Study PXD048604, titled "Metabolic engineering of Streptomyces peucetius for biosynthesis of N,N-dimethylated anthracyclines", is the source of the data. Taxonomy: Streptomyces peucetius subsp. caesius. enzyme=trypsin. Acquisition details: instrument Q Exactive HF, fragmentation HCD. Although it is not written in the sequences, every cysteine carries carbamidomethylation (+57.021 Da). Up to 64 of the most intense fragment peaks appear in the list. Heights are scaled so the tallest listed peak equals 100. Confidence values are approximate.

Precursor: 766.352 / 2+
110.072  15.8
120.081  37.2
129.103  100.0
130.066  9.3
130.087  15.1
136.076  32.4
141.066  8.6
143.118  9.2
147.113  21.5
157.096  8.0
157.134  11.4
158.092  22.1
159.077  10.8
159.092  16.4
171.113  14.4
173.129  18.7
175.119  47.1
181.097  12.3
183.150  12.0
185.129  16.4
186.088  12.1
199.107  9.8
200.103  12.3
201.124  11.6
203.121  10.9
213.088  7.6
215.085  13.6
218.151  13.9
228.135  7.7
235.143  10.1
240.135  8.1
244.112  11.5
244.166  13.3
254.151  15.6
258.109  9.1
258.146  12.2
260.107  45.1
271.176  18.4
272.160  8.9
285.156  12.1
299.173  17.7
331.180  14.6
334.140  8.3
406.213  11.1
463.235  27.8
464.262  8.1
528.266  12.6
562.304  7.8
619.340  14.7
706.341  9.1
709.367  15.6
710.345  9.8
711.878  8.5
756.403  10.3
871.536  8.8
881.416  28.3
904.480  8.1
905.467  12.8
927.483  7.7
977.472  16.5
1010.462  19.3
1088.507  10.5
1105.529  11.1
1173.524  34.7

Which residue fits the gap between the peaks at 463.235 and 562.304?
For a gap of 99.069, the match is valine (V), with residue mass 99.068.

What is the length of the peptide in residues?
Its length is 15 residues.

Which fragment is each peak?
[(120.081, "F immonium"), (129.103, "y1-18"), (130.087, "y1-17"), (136.076, "Y immonium"), (147.113, "y1"), (201.124, "y2-17"), (218.151, "y2"), (260.107, "b3"), (331.180, "y3-18"), (406.213, "y4"), (463.235, "y5"), (562.304, "y6"), (709.367, "y7"), (881.416, "y9"), (1010.462, "y10"), (1173.524, "y11")]

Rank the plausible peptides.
{"AGMVYEGDFVGGMAK": 0.99}

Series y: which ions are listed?
y1, y2, y4, y5, y6, y7, y9, y10 and y11.

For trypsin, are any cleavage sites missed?
No.

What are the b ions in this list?
b3.